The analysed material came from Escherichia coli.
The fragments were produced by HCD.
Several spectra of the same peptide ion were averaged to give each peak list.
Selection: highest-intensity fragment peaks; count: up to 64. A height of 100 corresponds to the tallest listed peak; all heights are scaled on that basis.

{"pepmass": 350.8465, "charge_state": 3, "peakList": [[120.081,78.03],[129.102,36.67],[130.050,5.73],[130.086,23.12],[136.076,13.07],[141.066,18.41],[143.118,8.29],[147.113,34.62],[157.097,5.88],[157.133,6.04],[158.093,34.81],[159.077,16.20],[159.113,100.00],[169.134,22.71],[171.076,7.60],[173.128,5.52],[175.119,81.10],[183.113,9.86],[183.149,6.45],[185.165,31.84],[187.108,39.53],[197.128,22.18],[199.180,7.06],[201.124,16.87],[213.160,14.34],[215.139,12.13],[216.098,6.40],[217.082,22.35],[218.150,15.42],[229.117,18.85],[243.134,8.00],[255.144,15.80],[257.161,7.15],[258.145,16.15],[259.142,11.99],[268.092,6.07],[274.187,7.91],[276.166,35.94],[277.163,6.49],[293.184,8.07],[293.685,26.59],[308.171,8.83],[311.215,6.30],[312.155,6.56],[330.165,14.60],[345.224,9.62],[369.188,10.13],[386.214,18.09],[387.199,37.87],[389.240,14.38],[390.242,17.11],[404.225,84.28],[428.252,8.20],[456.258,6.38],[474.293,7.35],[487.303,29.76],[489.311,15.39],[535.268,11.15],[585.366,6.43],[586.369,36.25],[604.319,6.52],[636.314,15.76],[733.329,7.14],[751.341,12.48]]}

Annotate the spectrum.
y1 +R (175.12), y2 +T (276.17), y3 +Q (404.23), y4 +M (535.27), y5 +T (636.31), y6 +D (751.34), b2 +SV (187.11), y1-NH3 (158.09), y2-NH3 (259.14), y3-H2O (386.21), y3-NH3 (387.20), y6-H2O (733.33), a2 (159.11), int(IDT-H2O) (312.16), int(IDT) (330.17)

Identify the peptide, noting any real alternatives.
SVIDTMQTR
Estimated confidence: firm

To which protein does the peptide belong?
2-methylisocitrate lyase (prpB, P77541), residues 262 to 270.